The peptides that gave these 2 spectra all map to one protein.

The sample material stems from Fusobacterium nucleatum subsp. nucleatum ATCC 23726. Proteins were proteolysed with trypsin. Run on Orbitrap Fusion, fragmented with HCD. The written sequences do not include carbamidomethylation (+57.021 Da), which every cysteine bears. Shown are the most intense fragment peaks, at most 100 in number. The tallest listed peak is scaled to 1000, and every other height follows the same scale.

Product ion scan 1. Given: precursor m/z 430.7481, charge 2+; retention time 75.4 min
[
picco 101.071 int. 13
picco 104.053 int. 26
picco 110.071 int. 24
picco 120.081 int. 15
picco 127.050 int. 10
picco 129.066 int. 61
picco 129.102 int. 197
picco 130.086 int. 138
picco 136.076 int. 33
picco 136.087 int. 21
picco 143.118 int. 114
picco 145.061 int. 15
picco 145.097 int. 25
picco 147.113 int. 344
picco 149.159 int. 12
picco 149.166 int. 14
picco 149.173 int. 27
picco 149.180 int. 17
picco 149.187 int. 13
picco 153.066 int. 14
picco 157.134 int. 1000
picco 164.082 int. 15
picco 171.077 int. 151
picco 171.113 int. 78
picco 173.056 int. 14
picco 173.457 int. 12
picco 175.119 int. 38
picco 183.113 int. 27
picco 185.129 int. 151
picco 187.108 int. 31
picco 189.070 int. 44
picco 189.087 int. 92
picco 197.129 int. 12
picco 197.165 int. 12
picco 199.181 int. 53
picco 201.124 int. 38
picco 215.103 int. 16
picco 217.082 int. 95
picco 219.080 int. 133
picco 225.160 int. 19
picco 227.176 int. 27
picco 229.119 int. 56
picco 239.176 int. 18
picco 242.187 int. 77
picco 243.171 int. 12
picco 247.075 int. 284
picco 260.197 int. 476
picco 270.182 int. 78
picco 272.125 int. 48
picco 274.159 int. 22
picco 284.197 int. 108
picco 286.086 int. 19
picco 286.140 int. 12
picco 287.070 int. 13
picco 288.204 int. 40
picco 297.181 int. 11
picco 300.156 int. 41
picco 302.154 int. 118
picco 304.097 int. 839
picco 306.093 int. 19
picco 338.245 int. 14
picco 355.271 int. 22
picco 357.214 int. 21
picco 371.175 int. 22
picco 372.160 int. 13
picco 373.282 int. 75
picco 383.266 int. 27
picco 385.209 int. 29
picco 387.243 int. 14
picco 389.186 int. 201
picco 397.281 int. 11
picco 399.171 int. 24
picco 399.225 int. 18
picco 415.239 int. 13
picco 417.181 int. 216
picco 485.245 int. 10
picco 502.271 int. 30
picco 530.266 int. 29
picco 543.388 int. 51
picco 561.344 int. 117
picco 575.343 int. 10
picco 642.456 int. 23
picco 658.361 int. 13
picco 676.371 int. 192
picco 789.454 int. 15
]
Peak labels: 147.113: y1, 260.197: y2, 373.282: y3, 561.344: y5, 676.371: y6, 789.454: y7, 185.129: b2, 300.156: b3, 129.102: y1-H2O, 130.086: y1-NH3, 242.187: y2-H2O, 243.171: y2-NH3, 355.271: y3-H2O, 658.361: y6-H2O, 157.134: a2, 284.197: internal GII, 302.154: internal MGI, 304.097: internal DMG, 415.239: internal MGII, 417.181: internal LDMG, 104.053: M immonium
Possible peptides:
1. ALDMGIIK (near certain, 99%)

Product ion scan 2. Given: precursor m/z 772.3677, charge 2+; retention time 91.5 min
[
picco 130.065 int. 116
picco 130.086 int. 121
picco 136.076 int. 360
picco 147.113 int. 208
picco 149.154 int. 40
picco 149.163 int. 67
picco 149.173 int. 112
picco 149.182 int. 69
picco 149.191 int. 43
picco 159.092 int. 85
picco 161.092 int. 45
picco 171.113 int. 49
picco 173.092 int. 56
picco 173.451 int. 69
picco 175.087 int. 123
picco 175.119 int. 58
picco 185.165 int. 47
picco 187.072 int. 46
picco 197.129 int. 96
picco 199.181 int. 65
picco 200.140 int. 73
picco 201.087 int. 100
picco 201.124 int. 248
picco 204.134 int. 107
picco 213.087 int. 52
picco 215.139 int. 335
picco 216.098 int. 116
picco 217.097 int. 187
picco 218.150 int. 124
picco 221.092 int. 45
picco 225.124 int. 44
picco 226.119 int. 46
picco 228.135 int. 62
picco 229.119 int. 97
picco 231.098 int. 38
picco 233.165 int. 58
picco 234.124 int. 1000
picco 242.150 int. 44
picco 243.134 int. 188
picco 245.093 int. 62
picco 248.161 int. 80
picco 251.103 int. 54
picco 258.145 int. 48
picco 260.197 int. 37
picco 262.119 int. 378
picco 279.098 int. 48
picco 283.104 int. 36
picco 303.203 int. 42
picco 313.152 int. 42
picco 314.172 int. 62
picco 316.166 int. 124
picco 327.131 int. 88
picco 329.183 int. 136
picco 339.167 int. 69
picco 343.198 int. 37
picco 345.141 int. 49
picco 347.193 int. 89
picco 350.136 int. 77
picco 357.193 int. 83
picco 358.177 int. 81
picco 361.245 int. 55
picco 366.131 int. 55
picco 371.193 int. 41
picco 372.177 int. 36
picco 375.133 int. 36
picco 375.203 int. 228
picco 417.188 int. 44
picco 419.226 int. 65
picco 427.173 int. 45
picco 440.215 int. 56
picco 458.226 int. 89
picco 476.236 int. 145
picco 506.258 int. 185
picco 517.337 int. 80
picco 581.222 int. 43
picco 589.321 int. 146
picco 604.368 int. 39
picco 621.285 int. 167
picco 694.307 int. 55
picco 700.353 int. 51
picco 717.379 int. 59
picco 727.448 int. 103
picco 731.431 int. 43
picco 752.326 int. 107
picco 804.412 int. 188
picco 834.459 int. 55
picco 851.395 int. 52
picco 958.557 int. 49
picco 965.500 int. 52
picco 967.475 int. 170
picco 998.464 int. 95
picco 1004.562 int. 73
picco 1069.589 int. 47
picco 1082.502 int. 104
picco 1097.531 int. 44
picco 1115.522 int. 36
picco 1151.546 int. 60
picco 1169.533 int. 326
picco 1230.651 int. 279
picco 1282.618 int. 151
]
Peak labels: 147.113: y1, 218.150: y2, 347.193: y3, 476.236: y4, 589.321: y5, 717.379: y6, 804.412: y7, 967.475: y8, 1082.502: y9, 1169.533: y10, 1282.618: y11, 262.119: b2, 375.203: b3, 130.086: y1-NH3, 200.140: y2-H2O, 201.124: y2-NH3, 329.183: y3-H2O, 458.226: y4-H2O, 700.353: y6-NH3, 245.093: b2-NH3, 357.193: b3-H2O, 358.177: b3-NH3, 234.124: a2, 173.092: internal EA-CO, 201.087: internal EA, 215.139: internal LE-CO, 216.098: internal SQ, 225.124: internal LE-H2O, 242.150: internal QL, 243.134: internal LE, 251.103: internal YS, 279.098: internal DY, 366.131: internal SDY, 371.193: internal QLE, 372.177: internal LEE, 136.076: Y immonium
Possible peptides:
1. NFLSDYSQLEEAK (near certain, 99%)
Probable second peptide in the scan: DLYGEMTESGVITK, charge 2, m/z 771.88; its peaks: 229.119: b2, 248.161: y2, 361.245: y3, 517.337: y5, 604.368: y6, 834.459: y8, 965.500: y9

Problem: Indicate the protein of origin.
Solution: DUF2207 domain-containing protein (HMPREF0397_0905, D5RCH0).

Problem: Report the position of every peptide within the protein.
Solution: NFLSDYSQLEEAK (485-497), ALDMGIIK (527-534).

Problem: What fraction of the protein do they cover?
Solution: 21 of 606 residues covered (3%).